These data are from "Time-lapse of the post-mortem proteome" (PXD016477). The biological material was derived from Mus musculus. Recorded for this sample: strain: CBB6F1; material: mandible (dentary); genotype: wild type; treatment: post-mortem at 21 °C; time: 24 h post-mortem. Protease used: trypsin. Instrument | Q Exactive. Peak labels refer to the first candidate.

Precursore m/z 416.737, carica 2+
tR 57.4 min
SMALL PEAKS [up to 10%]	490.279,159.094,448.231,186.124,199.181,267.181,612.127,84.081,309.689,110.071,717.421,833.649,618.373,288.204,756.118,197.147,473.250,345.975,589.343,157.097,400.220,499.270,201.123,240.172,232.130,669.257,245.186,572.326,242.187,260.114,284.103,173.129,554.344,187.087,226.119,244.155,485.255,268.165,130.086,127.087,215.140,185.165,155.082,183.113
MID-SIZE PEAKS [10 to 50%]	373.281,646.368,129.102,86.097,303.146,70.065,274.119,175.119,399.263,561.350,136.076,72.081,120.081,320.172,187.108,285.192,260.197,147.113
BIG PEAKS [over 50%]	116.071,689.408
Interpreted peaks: 116.07 y1 +P, 187.11 y2 +A, 400.22 y5 +GVG, 320.17 b2 +YR, 490.28 b4 +IG, 589.34 b5 +V, 646.37 b6 +G, 226.12 y3-H2O, 303.15 b2-NH3, 473.25 b4-NH3, 561.35 a5, 618.37 a6, 129.10 int GV-CO, 157.10 int GV, 70.07 immonium P, 72.08 immonium V, 86.10 immonium L/I, 136.08 immonium Y
Top candidate: YRIGVGAP
Assignment confidence: confident
Could also be: none
Mods: none
Intensity explained: 48%
Bonds covered: 6 of 7
Source protein: Core histone macro-H2A.1 (Macroh2a1, Q9QZQ8)
Protein positions: 39-46
Organism: Mus musculus
Neutral mass: 831.459 Da